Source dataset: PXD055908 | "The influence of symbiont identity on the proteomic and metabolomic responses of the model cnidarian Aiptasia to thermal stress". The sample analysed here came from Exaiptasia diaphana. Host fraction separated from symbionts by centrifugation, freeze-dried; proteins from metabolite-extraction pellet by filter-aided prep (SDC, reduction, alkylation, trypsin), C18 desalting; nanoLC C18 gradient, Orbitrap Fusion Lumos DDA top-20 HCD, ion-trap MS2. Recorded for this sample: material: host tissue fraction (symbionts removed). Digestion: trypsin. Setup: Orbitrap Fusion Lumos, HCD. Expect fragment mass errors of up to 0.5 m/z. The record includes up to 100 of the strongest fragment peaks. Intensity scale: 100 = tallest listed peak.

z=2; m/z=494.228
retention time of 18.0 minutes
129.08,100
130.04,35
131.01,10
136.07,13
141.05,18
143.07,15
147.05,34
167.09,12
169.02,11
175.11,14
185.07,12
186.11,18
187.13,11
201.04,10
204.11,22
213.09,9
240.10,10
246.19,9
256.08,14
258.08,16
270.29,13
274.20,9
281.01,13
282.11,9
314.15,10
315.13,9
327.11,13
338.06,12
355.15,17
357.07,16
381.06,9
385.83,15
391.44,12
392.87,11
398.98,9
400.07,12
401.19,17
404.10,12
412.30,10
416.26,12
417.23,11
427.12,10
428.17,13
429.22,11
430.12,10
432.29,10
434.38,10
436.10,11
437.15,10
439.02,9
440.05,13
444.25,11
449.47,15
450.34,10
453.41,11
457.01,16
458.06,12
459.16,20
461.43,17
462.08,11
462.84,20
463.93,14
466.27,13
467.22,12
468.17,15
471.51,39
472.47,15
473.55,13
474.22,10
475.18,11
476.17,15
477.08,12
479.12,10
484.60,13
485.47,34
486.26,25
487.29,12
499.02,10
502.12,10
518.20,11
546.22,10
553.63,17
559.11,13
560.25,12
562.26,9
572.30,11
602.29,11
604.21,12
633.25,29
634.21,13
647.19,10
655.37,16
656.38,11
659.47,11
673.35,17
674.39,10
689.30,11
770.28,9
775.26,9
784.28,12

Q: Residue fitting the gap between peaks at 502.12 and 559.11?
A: That is a gap of 56.99, so it matches glycine (G) (residue mass 57.02).

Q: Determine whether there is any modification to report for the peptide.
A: Yes, the following: carbamidomethylation on the N-terminus and carbamidomethylation on C1.

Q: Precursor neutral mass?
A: Taking the proton mass 1.00728 off the m/z and then multiplying by 2 gives 986.441 Da.

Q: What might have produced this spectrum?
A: [+57.0215]-C[+57.0215]HFGPQGK
Assignment confidence: strong, 85%
Next best: C[+57.0215]H[+57.0215]FGPQGK, very weak, 5%
The doubt is over which residue is modified.

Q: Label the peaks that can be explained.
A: 147.05 is y1 | 204.11 is y2 | 429.22 is y4 | 486.26 is y5 | 633.25 is y6 | 770.28 is y7 | 355.15 is b2 | 502.12 is b3 | 559.11 is b4 | 784.28 is b6 | 129.08 is y1-H2O | 186.11 is y2-H2O | 314.15 is y3-H2O | 327.11 is a2 | 474.22 is a3 | 485.47 is p-H2O^2 | 634.21 is y6+i

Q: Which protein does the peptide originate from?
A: Myosin heavy chain (A0A913XA98), residues 242 to 249; it is shared, with other genes numbering 1.

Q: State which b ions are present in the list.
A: b2, b3, b4 and b6.